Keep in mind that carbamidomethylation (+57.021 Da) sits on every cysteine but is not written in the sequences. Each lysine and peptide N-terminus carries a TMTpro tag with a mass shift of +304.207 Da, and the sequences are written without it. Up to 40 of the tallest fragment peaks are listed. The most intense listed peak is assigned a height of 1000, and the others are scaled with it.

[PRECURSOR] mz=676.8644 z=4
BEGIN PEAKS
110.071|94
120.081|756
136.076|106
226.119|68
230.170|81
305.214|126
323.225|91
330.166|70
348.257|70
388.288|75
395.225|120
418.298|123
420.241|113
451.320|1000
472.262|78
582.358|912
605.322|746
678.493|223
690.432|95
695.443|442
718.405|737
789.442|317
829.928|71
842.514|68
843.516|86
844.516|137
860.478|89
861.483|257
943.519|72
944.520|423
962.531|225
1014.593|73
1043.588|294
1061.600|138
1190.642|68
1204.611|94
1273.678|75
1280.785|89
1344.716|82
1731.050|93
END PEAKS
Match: N(deam)GQLAATVETAGDSELFLMK
Estimated confidence: 0.90
PTMs: deamidation on N1; Elemental formula: C106[13C]14H196N24[15N]4O39S; Monoisotopic mass: 2703.4286 Da; Intensity explained: 61%; Cleavages seen: 9 of 19; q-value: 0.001; Order not shown by the fragments: G2-Q3, T7-L16
Peaks accounted for:
- 451.320: y1
- 582.358: y2
- 120.081: imm(F)
- 605.322: b3
- 718.405: b4
- 695.443: y3
- 789.442: b5
- 305.214: tag ion
- 420.241: b1
- 860.478: b6
- 943.519: b7-H2O
- 330.166: int(TVE)
- 842.514: y4

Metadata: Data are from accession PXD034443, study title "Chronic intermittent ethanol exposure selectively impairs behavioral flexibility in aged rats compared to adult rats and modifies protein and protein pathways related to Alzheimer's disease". This sample is of Rattus norvegicus origin. Sample conditions: material: hippocampus; time: young adult (8 weeks old at start); tmt mix: ethanol gavage and water gavage rats; fraction: 20. Digestion enzyme: trypsin. For these measurements the instrument was Q Exactive HF.